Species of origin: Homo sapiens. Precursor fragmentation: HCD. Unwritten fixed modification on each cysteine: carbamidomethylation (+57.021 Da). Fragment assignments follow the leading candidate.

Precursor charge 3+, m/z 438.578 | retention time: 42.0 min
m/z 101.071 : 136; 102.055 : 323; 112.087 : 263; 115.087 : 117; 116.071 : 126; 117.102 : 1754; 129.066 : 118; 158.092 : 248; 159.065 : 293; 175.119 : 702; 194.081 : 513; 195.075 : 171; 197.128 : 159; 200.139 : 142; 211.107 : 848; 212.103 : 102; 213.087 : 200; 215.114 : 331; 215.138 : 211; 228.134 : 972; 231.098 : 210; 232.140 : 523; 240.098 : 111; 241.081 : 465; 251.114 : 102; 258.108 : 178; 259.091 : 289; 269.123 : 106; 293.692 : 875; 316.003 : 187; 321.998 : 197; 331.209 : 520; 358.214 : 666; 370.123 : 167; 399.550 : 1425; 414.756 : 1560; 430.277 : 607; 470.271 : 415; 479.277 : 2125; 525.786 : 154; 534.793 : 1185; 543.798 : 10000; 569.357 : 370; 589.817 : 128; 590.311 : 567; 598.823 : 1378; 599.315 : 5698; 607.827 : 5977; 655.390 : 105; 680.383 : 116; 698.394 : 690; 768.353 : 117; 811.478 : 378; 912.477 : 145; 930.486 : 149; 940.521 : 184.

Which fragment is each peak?
175.119  y1 +R
232.140  y2 +G
331.209  y3 +V
430.277  y4 +V
293.692  y5^2 +R
358.214  y6^2 +E
414.756  y7^2 +I
479.277  y8^2 +E
543.798  y9^2 +E
607.827  y10^2 +Q
228.134  b2 +VQ
158.092  y1-NH3
215.114  y2-NH3
569.357  y5-NH3
698.394  y6-NH3
811.478  y7-NH3
940.521  y8-NH3
470.271  y8-H2O^2
534.793  y9-H2O^2
598.823  y10-H2O^2
211.107  b2-NH3
200.139  a2
231.098  int(EE-CO)
240.098  int(QE-H2O)
241.081  int(EE-H2O)
258.108  int(QE)
259.091  int(EE)
101.071  imm Q
102.055  imm E
112.087  imm R-NH3

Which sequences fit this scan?
VQEEIERVVGR (near certain, 99%)

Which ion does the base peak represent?
The peak at m/z 543.798 is the ion y9^2, which here means the last 9 residues (EEIERVVGR), charge 2+.

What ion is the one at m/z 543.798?
The signal at m/z 543.798 is annotated y9^2: the last 9 residues (EEIERVVGR), charge 2+.